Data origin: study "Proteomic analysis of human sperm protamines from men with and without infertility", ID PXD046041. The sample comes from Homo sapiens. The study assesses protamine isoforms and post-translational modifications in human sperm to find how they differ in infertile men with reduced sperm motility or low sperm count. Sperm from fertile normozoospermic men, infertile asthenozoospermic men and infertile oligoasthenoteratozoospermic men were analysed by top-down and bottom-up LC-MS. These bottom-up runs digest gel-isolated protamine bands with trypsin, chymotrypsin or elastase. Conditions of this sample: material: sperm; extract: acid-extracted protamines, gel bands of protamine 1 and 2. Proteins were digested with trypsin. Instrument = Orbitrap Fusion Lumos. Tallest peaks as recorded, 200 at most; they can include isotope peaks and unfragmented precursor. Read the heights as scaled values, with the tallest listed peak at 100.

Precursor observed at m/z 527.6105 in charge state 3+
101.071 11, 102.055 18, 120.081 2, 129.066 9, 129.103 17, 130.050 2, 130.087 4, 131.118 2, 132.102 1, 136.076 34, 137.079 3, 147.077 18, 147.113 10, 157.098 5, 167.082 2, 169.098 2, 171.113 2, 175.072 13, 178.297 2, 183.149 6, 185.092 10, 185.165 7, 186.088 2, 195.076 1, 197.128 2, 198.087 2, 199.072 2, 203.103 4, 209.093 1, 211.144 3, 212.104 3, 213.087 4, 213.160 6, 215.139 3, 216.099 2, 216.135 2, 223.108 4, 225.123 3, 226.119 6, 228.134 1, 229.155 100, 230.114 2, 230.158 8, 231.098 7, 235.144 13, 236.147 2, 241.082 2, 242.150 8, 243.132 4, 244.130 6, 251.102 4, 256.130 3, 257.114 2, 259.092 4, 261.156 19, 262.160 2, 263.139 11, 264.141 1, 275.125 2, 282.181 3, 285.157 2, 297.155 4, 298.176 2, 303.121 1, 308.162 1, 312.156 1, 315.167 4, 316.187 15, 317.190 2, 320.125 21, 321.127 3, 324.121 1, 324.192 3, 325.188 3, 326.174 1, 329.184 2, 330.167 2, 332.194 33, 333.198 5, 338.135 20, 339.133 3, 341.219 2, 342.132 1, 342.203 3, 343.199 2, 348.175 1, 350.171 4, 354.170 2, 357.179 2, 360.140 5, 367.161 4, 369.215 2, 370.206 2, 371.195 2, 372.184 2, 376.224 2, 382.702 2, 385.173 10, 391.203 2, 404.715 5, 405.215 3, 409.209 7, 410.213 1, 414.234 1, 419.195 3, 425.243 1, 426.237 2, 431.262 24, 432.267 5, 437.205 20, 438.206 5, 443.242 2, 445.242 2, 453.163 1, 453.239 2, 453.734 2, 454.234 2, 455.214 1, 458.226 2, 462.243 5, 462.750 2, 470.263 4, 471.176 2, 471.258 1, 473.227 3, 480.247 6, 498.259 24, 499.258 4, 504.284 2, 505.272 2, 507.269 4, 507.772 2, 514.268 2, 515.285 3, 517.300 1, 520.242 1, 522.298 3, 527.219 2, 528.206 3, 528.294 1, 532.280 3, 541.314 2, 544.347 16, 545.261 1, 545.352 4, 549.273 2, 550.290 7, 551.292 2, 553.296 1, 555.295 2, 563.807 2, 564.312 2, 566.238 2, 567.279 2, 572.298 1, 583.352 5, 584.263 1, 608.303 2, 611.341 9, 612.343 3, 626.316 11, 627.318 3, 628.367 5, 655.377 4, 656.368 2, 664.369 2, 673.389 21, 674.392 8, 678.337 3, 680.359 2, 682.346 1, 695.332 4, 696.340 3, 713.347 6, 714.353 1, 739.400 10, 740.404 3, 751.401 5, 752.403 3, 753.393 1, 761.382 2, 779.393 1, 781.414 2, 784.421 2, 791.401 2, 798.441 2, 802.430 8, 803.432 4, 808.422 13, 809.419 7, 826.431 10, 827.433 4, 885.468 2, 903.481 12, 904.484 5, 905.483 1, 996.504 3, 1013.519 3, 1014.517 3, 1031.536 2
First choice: SSYVLQTEELVANK
P(correct): 0.99
Close rivals: none
Theoretical neutral mass: 1579.8094 Da
Precursor mass error: +0.2 ppm
Share of listed intensity explained: 45%
Bonds covered: 12 of 13
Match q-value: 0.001
Protein: Semenogelin-1 (SEMG1, P04279)
Location: 192-205
Protein's organism: Homo sapiens
Observed mass: 1579.810 Da
Termini: one end was not made by the enzyme
Stretches of unproven order: none
Fragment annotation: imm. Q at 101.07, imm. E at 102.06, y1-H2O at 129.10, y1-NH3 at 130.09, imm. Y at 136.08, imm. Y iso1 at 137.08, a2 at 147.08, y1 at 147.11, b2 at 175.07, y4 2+ at 216.14, y2-NH3 at 244.13, y2 at 261.16, y2 iso1 at 262.16, int VAN at 285.16, y3-NH3 at 315.17, b3-H2O at 320.13, b3-H2O iso1 at 321.13, int ELV-H2O at 324.19, int LQT-H2O at 325.19, y3 at 332.19, y3 iso1 at 333.20, b3 at 338.14, int VLQ at 341.22, int TEE-H2O at 342.13, int ELV at 342.20, int LQT at 343.20, int SYV at 350.17, int TEE at 360.14, int YVL at 376.22, a4 at 409.21, a4 iso1 at 410.21, y4-NH3 at 414.23, b4-H2O at 419.20, y4 at 431.26, y4 iso1 at 432.27, b4 at 437.21, b4 iso1 at 438.21, y8-H2O 2+ at 443.24, int TEEL at 473.23, int YVLQ at 504.28, y9-H2O 2+ at 507.27, y9-H2O 2+ iso1 at 507.77, b5-H2O at 532.28, y5 at 544.35, y5 iso1 at 545.35, b5 at 550.29, b5 iso1 at 551.29, y10-H2O 2+ at 563.81, y10-H2O 2+ iso1 at 564.31, y6-H2O at 655.38, y6-NH3 at 656.37, y6 at 673.39, y6 iso1 at 674.39, a7 at 751.40, a7 iso1 at 752.40, b7-H2O at 761.38, b7 at 779.39, y7-H2O at 784.42, y7 at 802.43, y7 iso1 at 803.43, y8-H2O at 885.47, y8 at 903.48, y8 iso1 at 904.48, y8 iso2 at 905.48, y9-H2O at 1013.52, y9-NH3 at 1014.52, y9 at 1031.54